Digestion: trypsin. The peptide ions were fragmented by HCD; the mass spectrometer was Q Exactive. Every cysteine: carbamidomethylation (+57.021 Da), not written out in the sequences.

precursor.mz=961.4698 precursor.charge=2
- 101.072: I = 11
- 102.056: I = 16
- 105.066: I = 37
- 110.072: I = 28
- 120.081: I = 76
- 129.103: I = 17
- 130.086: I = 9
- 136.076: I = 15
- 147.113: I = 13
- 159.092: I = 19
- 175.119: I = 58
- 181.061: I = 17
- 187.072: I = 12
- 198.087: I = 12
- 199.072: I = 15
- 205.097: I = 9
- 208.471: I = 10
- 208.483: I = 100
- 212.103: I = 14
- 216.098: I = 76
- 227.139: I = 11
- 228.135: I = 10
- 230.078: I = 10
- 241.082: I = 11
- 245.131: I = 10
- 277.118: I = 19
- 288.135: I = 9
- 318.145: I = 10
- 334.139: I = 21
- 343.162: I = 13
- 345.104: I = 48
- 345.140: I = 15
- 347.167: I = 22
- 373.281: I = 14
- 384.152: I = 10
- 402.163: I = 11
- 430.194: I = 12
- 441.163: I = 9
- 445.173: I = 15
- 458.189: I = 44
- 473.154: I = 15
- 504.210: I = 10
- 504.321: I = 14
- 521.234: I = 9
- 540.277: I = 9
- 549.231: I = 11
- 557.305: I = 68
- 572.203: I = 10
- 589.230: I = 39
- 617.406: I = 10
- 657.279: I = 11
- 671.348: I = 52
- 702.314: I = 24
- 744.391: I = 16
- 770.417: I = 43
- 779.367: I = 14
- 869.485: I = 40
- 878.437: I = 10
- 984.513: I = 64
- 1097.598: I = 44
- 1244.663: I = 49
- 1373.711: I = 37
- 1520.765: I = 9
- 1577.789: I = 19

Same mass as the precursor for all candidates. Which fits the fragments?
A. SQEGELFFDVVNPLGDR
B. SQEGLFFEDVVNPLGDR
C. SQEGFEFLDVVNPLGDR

Answer: C, SQEGFEFLDVVNPLGDR.

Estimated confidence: 0.99
Fragment matches: 101.072: Q immonium, 102.056: E immonium, 120.081: F immonium, 175.119: y1, 187.072: internal EG, 198.087: b2-H2O, 199.072: b2-NH3, 205.097: internal GF, 212.103: internal NP, 216.098: b2, 277.118: internal FE, 334.139: internal EGF, 345.140: b3, 347.167: y3, 384.152: b4-H2O, 402.163: b4, 521.234: a5, 540.277: y5-NH3, 549.231: b5, 557.305: y5, 671.348: y6, 770.417: y7, 869.485: y8, 984.513: y9, 1097.598: y10, 1244.663: y11, 1373.711: y12, 1520.765: y13, 1577.789: y14